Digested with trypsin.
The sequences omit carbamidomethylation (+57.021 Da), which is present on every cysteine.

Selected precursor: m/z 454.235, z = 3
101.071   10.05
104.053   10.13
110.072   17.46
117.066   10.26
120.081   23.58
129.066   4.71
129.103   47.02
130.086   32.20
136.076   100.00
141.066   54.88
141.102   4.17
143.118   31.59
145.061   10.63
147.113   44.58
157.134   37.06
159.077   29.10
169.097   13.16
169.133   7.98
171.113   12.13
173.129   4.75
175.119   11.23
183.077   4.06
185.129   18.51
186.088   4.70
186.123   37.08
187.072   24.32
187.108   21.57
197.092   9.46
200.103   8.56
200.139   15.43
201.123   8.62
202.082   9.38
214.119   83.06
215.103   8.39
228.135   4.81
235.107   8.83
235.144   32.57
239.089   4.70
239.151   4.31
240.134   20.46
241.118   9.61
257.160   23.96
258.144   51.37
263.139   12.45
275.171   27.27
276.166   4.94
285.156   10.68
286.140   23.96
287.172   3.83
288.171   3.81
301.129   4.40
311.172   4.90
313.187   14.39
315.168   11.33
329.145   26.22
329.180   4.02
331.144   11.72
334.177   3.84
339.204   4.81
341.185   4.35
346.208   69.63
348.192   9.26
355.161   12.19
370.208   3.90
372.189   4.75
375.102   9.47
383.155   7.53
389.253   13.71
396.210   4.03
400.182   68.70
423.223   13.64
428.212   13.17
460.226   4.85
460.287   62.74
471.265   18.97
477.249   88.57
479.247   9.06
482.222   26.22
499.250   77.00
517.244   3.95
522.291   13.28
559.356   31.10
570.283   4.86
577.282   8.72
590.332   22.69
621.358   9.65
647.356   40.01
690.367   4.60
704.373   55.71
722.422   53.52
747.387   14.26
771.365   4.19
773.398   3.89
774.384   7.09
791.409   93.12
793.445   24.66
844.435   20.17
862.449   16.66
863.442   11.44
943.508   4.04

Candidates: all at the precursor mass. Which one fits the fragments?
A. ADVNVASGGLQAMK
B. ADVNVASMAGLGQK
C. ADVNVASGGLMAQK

(C)

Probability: 99%
Explained peaks: y_8 791.41 | y_4 477.25 | int. VN 214.12 | b_5 499.25 | y_3 346.21 | b_4 400.18 | y_7 704.37 | a_3 258.14 | y_1-H2O 129.10 | y_1 147.11 | y_6 647.36 | int. VN-CO 186.12 | y_1-NH3 130.09 | int. VA-CO 143.12 | a_2 159.08 | y_2 275.17 | int. DVN 329.15 | b_5-NH3 482.22 | b_2 187.07 | y_2-H2O 257.16 | b_3 286.14 | y_5 590.33 | int. DV-CO 187.11 | y_9-H2O 844.44 | y_9 862.45 | int. VNV 313.19 | int. DVNV 428.21 | int. VA 171.11 | int. MAQ 331.14 | int. VASG 315.17 | int. NVA 285.16 | int. SG 145.06 | int. SG-CO 117.07 | imm(M) 104.05 | imm(Q) 101.07 | int. SGG 202.08 | int. AQ 200.10 | int. DV 215.10 | b_4-NH3 383.16 | y_8-NH3 774.38 | b_6 570.28 | y_4-NH3 460.23 | int. GGL 228.14 | a_4 372.19 | b_9 771.37 | y_10-H2O 943.51 | y_8^2 396.21 | y_3-NH3 329.18 | y_8-H2O 773.40